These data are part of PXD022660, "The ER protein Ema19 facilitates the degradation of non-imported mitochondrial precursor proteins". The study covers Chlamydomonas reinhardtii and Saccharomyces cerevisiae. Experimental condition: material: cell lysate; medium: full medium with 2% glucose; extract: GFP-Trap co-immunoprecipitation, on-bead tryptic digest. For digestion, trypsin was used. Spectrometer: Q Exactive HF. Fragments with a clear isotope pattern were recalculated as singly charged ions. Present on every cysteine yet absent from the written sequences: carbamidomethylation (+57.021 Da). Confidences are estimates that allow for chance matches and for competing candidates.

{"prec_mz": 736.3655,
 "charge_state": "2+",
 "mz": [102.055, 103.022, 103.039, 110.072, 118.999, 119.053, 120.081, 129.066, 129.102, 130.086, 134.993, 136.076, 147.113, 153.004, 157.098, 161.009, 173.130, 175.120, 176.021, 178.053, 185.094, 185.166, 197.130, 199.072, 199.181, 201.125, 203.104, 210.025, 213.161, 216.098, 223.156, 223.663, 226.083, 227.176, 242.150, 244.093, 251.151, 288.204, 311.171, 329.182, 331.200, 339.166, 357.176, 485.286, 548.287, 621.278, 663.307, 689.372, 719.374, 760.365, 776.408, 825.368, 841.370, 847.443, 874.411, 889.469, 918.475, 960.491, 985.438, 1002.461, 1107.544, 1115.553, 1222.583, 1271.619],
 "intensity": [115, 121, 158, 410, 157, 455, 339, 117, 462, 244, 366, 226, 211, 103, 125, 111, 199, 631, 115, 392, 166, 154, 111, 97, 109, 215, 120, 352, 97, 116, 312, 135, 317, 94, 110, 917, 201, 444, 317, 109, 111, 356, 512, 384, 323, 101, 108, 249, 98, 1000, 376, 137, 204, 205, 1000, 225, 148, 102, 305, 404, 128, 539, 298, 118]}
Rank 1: ENILQNPDMEIR - secure, 99%
Chemical formula: C61H102N18O22S
Calculated monoisotopic mass: 1470.7137 Da
Mass error: +1.9 ppm
Matched intensity: 44%
Backbone bonds with an ion: 9 of 11
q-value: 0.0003
Observed mass: 1470.716 Da
What each peak is: {"y1": 175.120, "y2": 288.204, "y4": 548.287, "y5": 663.307, "y6": 760.365, "y7": 874.411, "y8": 1002.461, "y9": 1115.553, "b2": 244.093, "b3": 357.176, "y8-NH3": 985.438, "b2-H2O": 226.083, "b3-H2O": 339.166, "a1": 102.055, "a2": 216.098, "a3": 329.182, "int. IL-CO": 199.181, "int. IL": 227.176, "int. LQ": 242.150}